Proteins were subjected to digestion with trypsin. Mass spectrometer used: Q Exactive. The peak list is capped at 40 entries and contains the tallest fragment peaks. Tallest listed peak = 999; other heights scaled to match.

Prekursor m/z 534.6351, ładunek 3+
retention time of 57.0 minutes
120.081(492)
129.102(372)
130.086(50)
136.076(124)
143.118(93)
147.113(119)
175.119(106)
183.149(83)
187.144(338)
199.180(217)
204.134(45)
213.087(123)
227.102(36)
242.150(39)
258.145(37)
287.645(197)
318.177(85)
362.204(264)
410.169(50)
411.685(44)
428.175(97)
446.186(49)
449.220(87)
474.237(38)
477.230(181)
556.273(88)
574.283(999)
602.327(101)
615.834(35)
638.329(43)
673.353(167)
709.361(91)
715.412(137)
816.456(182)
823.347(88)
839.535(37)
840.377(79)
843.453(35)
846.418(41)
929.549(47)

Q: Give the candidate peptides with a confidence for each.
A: TIKFPTAGLVPDSQK - 99%

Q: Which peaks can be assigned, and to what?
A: immonium F at 120.081 | y1-H2O at 129.102 | y1-NH3 at 130.086 | y1 at 147.113 | a2 at 187.144 | internal PD at 213.087 | internal AGL at 242.150 | y2-NH3 at 258.145 | y5++ at 287.645 | y3 at 362.204 | internal PDSQ at 428.175 | y4 at 477.230 | y5-H2O at 556.273 | y5 at 574.283 | y6 at 673.353 | b8 at 816.456 | y8 at 843.453 | b9 at 929.549

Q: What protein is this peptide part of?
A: Uncharacterized protein (DPMN_108715, A0A9D4K9F4), residues 951 to 965.